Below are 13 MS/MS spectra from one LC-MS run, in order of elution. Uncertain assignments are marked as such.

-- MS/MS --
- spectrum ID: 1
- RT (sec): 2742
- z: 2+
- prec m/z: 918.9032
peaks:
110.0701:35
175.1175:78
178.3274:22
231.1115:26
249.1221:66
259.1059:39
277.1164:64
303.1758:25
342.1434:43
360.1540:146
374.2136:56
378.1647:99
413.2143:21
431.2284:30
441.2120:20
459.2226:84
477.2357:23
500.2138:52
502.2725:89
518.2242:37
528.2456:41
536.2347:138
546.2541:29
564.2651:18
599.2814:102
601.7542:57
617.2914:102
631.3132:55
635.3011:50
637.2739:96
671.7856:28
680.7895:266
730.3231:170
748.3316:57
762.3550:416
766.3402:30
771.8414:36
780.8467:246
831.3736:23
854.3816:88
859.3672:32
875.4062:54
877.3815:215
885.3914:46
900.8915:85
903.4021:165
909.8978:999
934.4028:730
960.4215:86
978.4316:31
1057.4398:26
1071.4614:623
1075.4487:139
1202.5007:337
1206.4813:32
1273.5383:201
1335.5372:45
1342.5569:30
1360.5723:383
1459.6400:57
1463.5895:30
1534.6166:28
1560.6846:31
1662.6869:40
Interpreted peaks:
mz,ion
175.1175,y1 +R
303.1758,y2 +Q
374.2136,y3 +A
502.2725,y4 +Q
631.3132,y5 +E
762.3550,y6 +M
877.3815,y7 +D
934.4028,y8 +G
1071.4614,y9 +H
536.2347,y9 2+
1202.5007,y10 +M
601.7542,y10 2+
1273.5383,y11 +A
637.2739,y11 2+
1360.5723,y12 +S
680.7895,y12 2+
1459.6400,y13 +V
730.3231,y13 2+
1560.6846,y14 +T
780.8467,y14 2+
854.3816,y15 2+ +F
277.1164,b2 +EF
378.1647,b3 +T
477.2357,b4 +V
564.2651,b5 +S
635.3011,b6 +A
766.3402,b7 +M
903.4021,b8 +H
960.4215,b9 +G
1075.4487,b10 +D
1206.4813,b11 +M
1335.5372,b12 +E
1463.5895,b13 +Q
1534.6166,b14 +A
1662.6869,b15 +Q
859.3672,y7-H2O
1342.5569,y12-H2O
671.7856,y12-H2O 2+
771.8414,y14-H2O 2+
259.1059,b2-H2O
360.1540,b3-H2O
459.2226,b4-H2O
546.2541,b5-H2O
617.2914,b6-H2O
748.3316,b7-H2O
885.3914,b8-H2O
1057.4398,b10-H2O
249.1221,a2
875.4062,a8
909.8978,precursor-H2O 2+
110.0701,H immonium
Peptide: EFTVSAMHGDMEQAQR
Confidence: 99%
Error: -0.7 ppm
Cleavages seen: 15 of 15
Measured neutral mass: 1835.792 Da
Order taken from the database: none

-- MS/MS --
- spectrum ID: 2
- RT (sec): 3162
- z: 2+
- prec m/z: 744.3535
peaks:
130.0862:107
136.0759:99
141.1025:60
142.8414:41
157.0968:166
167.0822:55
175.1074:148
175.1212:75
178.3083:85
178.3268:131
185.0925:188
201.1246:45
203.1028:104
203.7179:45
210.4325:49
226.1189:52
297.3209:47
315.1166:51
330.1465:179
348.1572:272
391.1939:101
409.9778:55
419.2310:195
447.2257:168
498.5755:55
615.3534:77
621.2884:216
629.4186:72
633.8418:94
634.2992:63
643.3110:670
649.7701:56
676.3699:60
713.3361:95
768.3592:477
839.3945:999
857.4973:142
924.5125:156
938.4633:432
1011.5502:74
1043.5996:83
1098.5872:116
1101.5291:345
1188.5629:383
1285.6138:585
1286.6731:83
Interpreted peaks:
mz,ion
175.1212,y1 +R
391.1939,y3 +SE
621.2884,y5 +TE
768.3592,y6 +F
839.3945,y7 +A
938.4633,y8 +V
1101.5291,y9 +Y
1188.5629,y10 +S
1285.6138,y11 +P
643.3110,y11 2+
203.1028,b2 +TT
634.2992,y11-H2O 2+
185.0925,b2-H2O
175.1074,a2
330.1465,int(PSY-H2O)
348.1572,int(PSY)
419.2310,int(VAFT)
447.2257,int(PSYV)
136.0759,Y immonium
Peptide: TTPSYVAFTESER
Confidence: 90%
Error: -1.0 ppm
Cleavages seen: 9 of 12
Measured neutral mass: 1486.692 Da
Order taken from the database: T9-E10, S11-E12

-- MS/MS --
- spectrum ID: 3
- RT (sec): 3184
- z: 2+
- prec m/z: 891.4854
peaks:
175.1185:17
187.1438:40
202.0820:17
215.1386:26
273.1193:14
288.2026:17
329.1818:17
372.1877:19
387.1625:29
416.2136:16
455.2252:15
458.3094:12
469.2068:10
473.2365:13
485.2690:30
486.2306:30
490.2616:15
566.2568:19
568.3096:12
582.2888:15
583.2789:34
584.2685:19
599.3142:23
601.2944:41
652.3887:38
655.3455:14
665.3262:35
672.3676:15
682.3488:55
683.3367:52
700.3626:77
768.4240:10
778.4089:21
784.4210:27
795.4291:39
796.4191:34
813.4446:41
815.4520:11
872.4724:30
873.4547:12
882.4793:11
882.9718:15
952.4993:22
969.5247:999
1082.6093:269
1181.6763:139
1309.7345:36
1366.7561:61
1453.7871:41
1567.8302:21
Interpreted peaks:
mz,ion
175.1185,y1 +R
288.2026,y2 +L
458.3094,y4 +AV
652.3887,y6 +GH
815.4520,y7 +Y
872.4724,y8 +G
969.5247,y9 +P
485.2690,y9 2+
1082.6093,y10 +I
1181.6763,y11 +V
1309.7345,y12 +Q
1366.7561,y13 +G
1453.7871,y14 +S
1567.8302,y15 +N
784.4210,y15 2+
215.1386,b2 +TL
329.1818,b3 +N
416.2136,b4 +S
473.2365,b5 +G
601.2944,b6 +Q
700.3626,b7 +V
813.4446,b8 +I
952.4993,y9-NH3
455.2252,b5-H2O
583.2789,b6-H2O
584.2685,b6-NH3
682.3488,b7-H2O
683.3367,b7-NH3
795.4291,b8-H2O
796.4191,b8-NH3
187.1438,a2
672.3676,a7
882.4793,precursor-H2O 2+
882.9718,precursor-NH3 2+
202.0820,int(NS)
273.1193,int(SGQ)
372.1877,int(LNSG)
387.1625,int(NSGQ)
Peptide: TLNSGQVIPGYGHAVLR
Confidence: 99%
Error: -1.2 ppm
Cleavages seen: 13 of 16
Measured neutral mass: 1780.956 Da
Order taken from the database: T1-L2, G12-H13, A14-V15

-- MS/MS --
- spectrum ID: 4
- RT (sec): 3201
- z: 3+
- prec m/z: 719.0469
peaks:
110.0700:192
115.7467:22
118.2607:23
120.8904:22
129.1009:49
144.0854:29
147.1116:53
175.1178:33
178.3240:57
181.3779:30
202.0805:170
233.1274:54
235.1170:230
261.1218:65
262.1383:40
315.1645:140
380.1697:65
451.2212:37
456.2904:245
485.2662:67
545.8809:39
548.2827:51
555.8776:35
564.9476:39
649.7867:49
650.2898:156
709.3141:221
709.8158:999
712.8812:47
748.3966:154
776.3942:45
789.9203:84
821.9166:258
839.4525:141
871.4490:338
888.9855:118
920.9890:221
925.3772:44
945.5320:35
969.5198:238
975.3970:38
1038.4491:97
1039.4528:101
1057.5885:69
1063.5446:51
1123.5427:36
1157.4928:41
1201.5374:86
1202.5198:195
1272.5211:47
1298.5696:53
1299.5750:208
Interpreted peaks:
mz,ion
175.1178,y1 +R
456.2904,y4 +PAL
712.8812,y13 2+
748.3966,y14 2+ +A
821.9166,y15 2+ +M[Oxidation]
871.4490,y16 2+ +V
920.9890,y17 2+ +V
202.0805,b2 +SN
315.1645,b3 +I
789.9203,y15-CH4SO 2+
839.4525,y16-CH4SO 2+
888.9855,y17-CH4SO 2+
Peptide: SNIVVM[Oxidation]AATNRPNSIDPALR
Confidence: 90%
Error: -1.2 ppm
Cleavages seen: 8 of 19
Measured neutral mass: 2154.119 Da
Order taken from the database: S1-N2, A8-D16, P17-L19

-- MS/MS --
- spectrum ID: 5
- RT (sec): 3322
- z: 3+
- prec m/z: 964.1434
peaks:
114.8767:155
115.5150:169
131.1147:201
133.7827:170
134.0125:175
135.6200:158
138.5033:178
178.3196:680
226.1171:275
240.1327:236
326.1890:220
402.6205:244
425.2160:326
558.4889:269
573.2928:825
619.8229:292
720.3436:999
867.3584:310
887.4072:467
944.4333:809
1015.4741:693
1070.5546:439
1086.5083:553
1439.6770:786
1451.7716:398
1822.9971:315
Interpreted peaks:
mz,ion
573.2928,y5
887.4072,y9
944.4333,y10 +G
1015.4741,y11 +A
1086.5083,y12 +A
1439.6770,y17
720.3436,y17 2+
1070.5546,b12
1451.7716,b17
226.1171,int(GAP)
240.1327,int(APA)
425.2160,int(PGAGAA)
Peptide: ELLTNVGSGAGAPAAAAPGAGAAAGGDAAPAEEK
Confidence: 60%
Lower-ranked matches: something else (prob. 40%)
Measured neutral mass: 2889.408 Da

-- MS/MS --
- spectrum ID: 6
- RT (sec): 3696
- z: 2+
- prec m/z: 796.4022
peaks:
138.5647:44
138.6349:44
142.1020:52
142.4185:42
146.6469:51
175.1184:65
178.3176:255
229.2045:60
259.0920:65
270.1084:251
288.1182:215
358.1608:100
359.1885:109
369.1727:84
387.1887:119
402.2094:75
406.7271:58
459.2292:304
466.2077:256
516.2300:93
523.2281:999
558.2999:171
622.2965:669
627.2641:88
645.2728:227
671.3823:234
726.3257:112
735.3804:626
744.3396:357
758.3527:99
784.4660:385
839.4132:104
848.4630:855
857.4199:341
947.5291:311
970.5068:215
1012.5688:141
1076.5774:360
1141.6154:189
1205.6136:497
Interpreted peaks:
mz,ion
175.1184,y1 +R
466.2077,y4 +GM[Oxidation]S
523.2281,y5 +G
622.2965,y6 +V
735.3804,y7 +L
848.4630,y8 +I
947.5291,y9 +V
1076.5774,y10 +E
1205.6136,y11 +E
288.1182,b3 +ASE
387.1887,b4 +V
516.2300,b5 +E
645.2728,b6 +E
744.3396,b7 +V
857.4199,b8 +I
970.5068,b9 +L
402.2094,y4-CH4SO
459.2292,y5-CH4SO
558.2999,y6-CH4SO
671.3823,y7-CH4SO
359.1885,y7-H2O 2+
784.4660,y8-CH4SO
1141.6154,y11-CH4SO
270.1084,b3-H2O
369.1727,b4-H2O
627.2641,b6-H2O
726.3257,b7-H2O
839.4132,b8-H2O
259.0920,int(EE)
358.1608,int(EVE)
Peptide: ASEVEEVILVGGM[Oxidation]SR
Confidence: 99%
Error: -1.6 ppm
Cleavages seen: 10 of 14
Measured neutral mass: 1590.790 Da
Order taken from the database: A1-E3, G12-S14

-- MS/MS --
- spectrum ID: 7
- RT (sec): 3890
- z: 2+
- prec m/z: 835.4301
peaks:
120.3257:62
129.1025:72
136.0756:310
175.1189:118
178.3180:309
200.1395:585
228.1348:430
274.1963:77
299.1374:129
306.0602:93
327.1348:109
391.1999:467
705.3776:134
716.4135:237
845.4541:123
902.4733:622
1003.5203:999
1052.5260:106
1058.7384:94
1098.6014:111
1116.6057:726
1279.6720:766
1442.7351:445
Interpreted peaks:
mz,ion
175.1189,y1 +R
716.4135,y6
845.4541,y7 +E
902.4733,y8 +G
1003.5203,y9 +T
1116.6057,y10 +L
1279.6720,y11 +Y
1442.7351,y12 +Y
228.1348,b2 +NI
391.1999,b3 +Y
1098.6014,y10-H2O
200.1395,a2
327.1348,int(YY)
136.0756,Y immonium
Peptide: NIYYLTGESLNQVR
Confidence: 99%
Error: -0.9 ppm
Cleavages seen: 8 of 13
Measured neutral mass: 1668.846 Da
Order taken from the database: N1-I2, S9-V13

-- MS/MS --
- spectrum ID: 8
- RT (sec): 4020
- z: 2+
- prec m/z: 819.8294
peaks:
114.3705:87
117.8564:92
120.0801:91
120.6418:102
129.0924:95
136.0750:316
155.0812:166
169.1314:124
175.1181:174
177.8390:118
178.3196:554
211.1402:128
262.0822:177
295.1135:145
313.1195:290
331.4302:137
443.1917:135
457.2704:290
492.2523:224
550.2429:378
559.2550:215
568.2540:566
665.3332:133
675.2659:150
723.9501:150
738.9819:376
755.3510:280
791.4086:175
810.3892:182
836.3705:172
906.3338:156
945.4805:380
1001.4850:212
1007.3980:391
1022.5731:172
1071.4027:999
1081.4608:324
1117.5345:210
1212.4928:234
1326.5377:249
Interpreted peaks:
mz,ion
313.1195,y2 +M[Oxidation]F
1071.4027,y12
155.0812,b2 +GP
568.2540,b7
836.3705,b11
1081.4608,b14 +MGG
1212.4928,b15 +M
1326.5377,b17 +GG
550.2429,b7-H2O
120.0801,F immonium
Peptide: GPAPGGMPGGGMGGMGGM[Oxidation]F
Confidence: 90%
Error: -1.0 ppm
Cleavages seen: 6 of 18
Measured neutral mass: 1637.644 Da
Order taken from the database: G1-P2, A3-M7, P8-G11, M12-G14, M18-F19

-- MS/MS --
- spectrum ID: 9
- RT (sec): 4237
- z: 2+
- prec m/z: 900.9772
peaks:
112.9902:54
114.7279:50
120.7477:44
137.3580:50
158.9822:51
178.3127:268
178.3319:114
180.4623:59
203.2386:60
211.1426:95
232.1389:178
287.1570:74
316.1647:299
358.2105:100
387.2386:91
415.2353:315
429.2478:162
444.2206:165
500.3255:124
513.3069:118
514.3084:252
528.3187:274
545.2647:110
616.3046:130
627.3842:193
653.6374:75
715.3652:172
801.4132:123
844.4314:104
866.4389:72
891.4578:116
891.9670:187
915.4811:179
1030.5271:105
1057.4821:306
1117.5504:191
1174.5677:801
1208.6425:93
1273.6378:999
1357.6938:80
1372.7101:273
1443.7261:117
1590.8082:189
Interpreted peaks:
mz,ion
232.1389,y2 +GR
444.2206,y4 +PD
545.2647,y5 +T
616.3046,y6 +A
715.3652,y7 +V
915.4811,y9 +TV
1030.5271,y10 +D
1117.5504,y11 +S
1174.5677,y12 +G
1273.6378,y13 +V
1372.7101,y14 +V
1443.7261,y15 +A
1590.8082,y16 +F
844.4314,y17 2+ +P
211.1426,b2 +IP
358.2105,b3 +F
429.2478,b4 +A
528.3187,b5 +V
627.3842,b6 +V
891.9670,precursor-H2O 2+
316.1647,int(PFA)
415.2353,int(PFAV)
Peptide: IPFAVVGSDTVVATPDGR
Confidence: 99%
Error: -1.1 ppm
Cleavages seen: 14 of 17
Protein: BY PROTMAP: gi|472586028|gb|EMS23570.1| septin AspB [Rhodosporidium toruloides NP11] gi|647395569|emb|CDR37087.1| RHTO0S02e10594g1_1 [Rhodosporidium toruloides] (FGENESH: predicted gene_1.117, A0A0K3CAT7)
Organism: Rhodotorula toruloides
Measured neutral mass: 1799.940 Da
Order taken from the database: T10-V11, P15-D16, G17-R18

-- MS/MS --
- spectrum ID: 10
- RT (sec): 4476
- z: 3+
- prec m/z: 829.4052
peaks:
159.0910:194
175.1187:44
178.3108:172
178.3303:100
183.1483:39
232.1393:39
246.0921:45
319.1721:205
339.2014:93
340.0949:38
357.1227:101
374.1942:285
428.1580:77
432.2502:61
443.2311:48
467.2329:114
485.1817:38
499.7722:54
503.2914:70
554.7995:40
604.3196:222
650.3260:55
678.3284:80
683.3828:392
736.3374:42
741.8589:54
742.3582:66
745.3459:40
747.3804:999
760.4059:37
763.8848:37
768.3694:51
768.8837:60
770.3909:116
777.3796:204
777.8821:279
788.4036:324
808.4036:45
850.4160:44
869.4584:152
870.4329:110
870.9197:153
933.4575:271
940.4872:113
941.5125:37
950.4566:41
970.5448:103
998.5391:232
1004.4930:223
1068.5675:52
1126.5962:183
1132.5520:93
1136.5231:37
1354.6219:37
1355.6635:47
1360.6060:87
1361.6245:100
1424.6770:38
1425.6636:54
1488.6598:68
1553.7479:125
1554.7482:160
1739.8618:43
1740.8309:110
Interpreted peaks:
mz,ion
175.1187,y1 +R
232.1393,y2 +G
319.1721,y3 +S
432.2502,y4 +L
503.2914,y5 +A
650.3260,y6 +M[Oxidation]
747.3804,y7 +P
374.1942,y7 2+
933.4575,y8 +W
467.2329,y8 2+
1004.4930,y9 +A
1132.5520,y10 +Q
1360.6060,y11 +C[Nethylmaleimide]
1488.6598,y12 +Q
604.3196,b6
788.4036,b8 +PS
443.2311,b9 2+ +P
998.5391,b10 +I
499.7722,b10 2+
1126.5962,b11 +Q
741.8589,b13 2+ +C[Nethylmaleimide]Q
1553.7479,b14 +A
777.3796,b14 2+
683.3828,y7-CH4SO
869.4584,y8-CH4SO
1424.6770,y12-CH4SO
770.3909,b8-H2O
554.7995,b11-H2O 2+
768.3694,b14-H2O 2+
760.4059,a8
970.5448,a10
339.2014,int(PIQ)
357.1227,int(QC[Nethylmaleimide])
428.1580,int(C[Nethylmaleimide]QA)
485.1817,int(QC[Nethylmaleimide]Q)
159.0910,W immonium
742.3582,b13 2+ isotope
777.8821,b14 2+ isotope
1554.7482,b14 isotope
Peptide: RAGFTAPSPIQC[Nethylmaleimide]QAWPM[Oxidation]ALSGR
Confidence: 99%
Error: -2.3 ppm
Cleavages seen: 15 of 21
Measured neutral mass: 2485.194 Da
Order taken from the database: R1-A6, P7-S8

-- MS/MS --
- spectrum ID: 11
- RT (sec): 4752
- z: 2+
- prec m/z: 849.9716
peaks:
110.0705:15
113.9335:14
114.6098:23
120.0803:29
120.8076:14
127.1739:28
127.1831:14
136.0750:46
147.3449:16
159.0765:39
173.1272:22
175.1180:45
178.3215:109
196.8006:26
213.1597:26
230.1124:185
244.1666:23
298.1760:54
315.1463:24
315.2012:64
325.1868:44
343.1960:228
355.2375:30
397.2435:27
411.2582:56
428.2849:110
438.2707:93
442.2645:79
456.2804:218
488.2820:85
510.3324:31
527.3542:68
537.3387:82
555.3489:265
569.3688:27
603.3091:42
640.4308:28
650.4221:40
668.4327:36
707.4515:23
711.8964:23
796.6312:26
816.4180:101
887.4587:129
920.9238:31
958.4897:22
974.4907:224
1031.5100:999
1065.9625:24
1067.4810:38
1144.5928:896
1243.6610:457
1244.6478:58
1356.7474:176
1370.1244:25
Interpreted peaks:
mz,ion
175.1180,y1 +R
488.2820,y4 +EAL
603.3091,y5 +D
816.4180,y7 +NV
887.4587,y8 +A
974.4907,y9 +S
1031.5100,y10 +G
1144.5928,y11 +L
1243.6610,y12 +V
1356.7474,y13 +L
159.0765,b2 +TG
230.1124,b3 +A
343.1960,b4 +L
456.2804,b5 +L
555.3489,b6 +V
668.4327,b7 +L
325.1868,b4-H2O
438.2707,b5-H2O
537.3387,b6-H2O
650.4221,b7-H2O
315.2012,a4
428.2849,a5
527.3542,a6
213.1597,int(LV)
Peptide: TGALLVLGSANVDEALR
Confidence: 99%
Error: -1.5 ppm
Cleavages seen: 12 of 16
Measured neutral mass: 1697.929 Da
Order taken from the database: T1-G2, N11-V12, E14-L16

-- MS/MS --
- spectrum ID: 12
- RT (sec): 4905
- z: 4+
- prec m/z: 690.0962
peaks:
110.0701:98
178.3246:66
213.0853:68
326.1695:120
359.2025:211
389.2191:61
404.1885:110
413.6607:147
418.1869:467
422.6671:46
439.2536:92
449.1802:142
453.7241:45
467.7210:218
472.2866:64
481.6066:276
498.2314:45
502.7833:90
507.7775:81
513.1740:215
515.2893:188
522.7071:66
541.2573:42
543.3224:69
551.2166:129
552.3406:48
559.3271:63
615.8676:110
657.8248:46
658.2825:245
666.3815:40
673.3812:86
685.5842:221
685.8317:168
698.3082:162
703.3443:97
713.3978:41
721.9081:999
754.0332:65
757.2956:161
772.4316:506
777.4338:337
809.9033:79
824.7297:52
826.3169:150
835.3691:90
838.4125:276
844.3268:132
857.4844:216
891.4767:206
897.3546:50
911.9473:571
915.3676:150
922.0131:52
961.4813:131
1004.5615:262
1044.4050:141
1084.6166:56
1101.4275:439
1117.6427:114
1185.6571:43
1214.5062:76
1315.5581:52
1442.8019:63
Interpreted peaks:
mz,ion
359.2025,y3 +PSR
472.2866,y4 +I
543.3224,y5 +A
777.4338,y7 +PH
389.2191,y7 2+
891.4767,y8 +N
1004.5615,y9 +I
502.7833,y9 2+
1117.6427,y10 +I
559.3271,y10 2+
615.8676,y11 2+ +L
673.3812,y12 2+ +D
1442.8019,y13 +P
721.9081,y13 2+
481.6066,y13 3+
772.4316,y14 2+ +T
515.2893,y14 3+
857.4844,y16 2+ +GI
922.0131,y17 2+ +E
513.1740,b4
757.2956,b6 +PF
844.3268,b7 +S
422.6671,b7 2+
915.3676,b8 +A
1044.4050,b9 +E
522.7071,b9 2+
1101.4275,b10 +G
551.2166,b10 2+
1214.5062,b11 +I
1315.5581,b12 +T
658.2825,b12 2+
713.3978,y13-NH3 2+
826.3169,b7-H2O
413.6607,b7-H2O 2+
897.3546,b8-H2O
449.1802,b8-H2O 2+
685.8317,precursor-NH3 4+
213.0853,int(PD)
326.1695,int(PDL)
439.2536,int(PDLI)
552.3406,int(PDLII)
666.3815,int(PDLIIN)
110.0701,H immonium
Peptide: HEDMPFSAEGITPDLIINPHAIPSR
Confidence: 99%
Error: -1.3 ppm
Cleavages seen: 17 of 24
Measured neutral mass: 2756.356 Da
Order taken from the database: H1-M4, P5-F6, P19-H20, P23-R25

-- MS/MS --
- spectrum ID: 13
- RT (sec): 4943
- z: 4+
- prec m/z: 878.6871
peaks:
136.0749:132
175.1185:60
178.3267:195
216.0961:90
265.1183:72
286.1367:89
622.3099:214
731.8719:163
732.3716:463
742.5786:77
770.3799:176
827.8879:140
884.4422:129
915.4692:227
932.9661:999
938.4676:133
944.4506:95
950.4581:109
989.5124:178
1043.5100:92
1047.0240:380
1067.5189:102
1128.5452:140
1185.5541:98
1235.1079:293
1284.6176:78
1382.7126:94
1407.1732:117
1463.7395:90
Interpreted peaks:
mz,ion
175.1185,y1 +R
915.4692,y7
770.3799,y13 2+
827.8879,y14 2+ +D
884.4422,y15 2+ +L
932.9661,y16 2+ +P
622.3099,y16 3+
989.5124,y17 2+ +L
1047.0240,y18 2+ +D
1128.5452,y19 2+ +Y
1185.5541,y20 2+ +N
1235.1079,y21 2+ +V
1407.1732,y24 2+ +NMV
938.4676,y24 3+
286.1367,b3 +GID
944.4506,b9
1043.5100,b10 +V
216.0961,int(SQ)
265.1183,int(TY)
136.0749,Y immonium
Peptide: GIDVSQVNMVVNYDLPLDAQGRPDPETYLHR
Confidence: 90%
Error: -0.2 ppm
Cleavages seen: 14 of 30
Measured neutral mass: 3510.719 Da
Order taken from the database: G1-D3, V4-V7, N8-M9, A19-D24, P25-H30

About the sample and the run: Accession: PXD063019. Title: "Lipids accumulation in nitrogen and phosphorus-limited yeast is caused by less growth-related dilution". Species listed for the study: Yarrowia lipolytica and Rhodotorula toruloides. Recorded for this sample: strain: IFO0880; material: cells; method: label-free data-dependent acquisition, Orbitrap Fusion Lumos. The peptides come from proteins digested with trypsin. Acquired with HCD fragmentation.